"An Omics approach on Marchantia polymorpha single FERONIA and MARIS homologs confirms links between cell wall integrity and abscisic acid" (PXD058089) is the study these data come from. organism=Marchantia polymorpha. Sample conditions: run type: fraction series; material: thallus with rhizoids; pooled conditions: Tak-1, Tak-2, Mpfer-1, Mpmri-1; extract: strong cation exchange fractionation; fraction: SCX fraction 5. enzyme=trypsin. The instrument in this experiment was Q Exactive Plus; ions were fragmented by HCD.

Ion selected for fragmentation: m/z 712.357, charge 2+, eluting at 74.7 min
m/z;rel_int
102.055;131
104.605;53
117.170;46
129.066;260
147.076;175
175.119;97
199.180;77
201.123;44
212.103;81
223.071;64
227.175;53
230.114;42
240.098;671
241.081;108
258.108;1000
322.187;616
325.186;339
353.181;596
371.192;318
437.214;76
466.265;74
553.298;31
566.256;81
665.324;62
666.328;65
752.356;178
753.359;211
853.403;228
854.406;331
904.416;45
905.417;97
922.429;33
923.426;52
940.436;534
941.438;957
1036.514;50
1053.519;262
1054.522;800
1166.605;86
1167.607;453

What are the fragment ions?
175.119 (y1), 322.187 (y2), 437.214 (y3), 566.256 (y4), 665.324 (y5), 752.356 (y6), 853.403 (y7), 940.436 (y8), 1053.519 (y9), 1166.605 (y10), 258.108 (b2), 371.192 (b3), 922.429 (y8-H2O), 240.098 (b2-H2O), 241.081 (b2-NH3), 353.181 (b3-H2O), 466.265 (b4-H2O), 553.298 (b5-H2O), 102.055 (a1), 230.114 (a2), 199.180 (int IL-CO), 201.123 (int LS), 227.175 (int IL)

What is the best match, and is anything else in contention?
EQILSTSVEDFR - 99%

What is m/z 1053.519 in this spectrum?
The annotation at m/z 1053.519 is y9, which stands for the last 9 residues (LSTSVEDFR), charge 1+.

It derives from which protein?
Peptidase M16C associated domain-containing protein (Mp_4g12970, A0AAF6B9C8), residues 1035 to 1046 (other genes whose proteins hold it: 1).

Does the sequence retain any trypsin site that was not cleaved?
None present.

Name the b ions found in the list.
b2 and b3.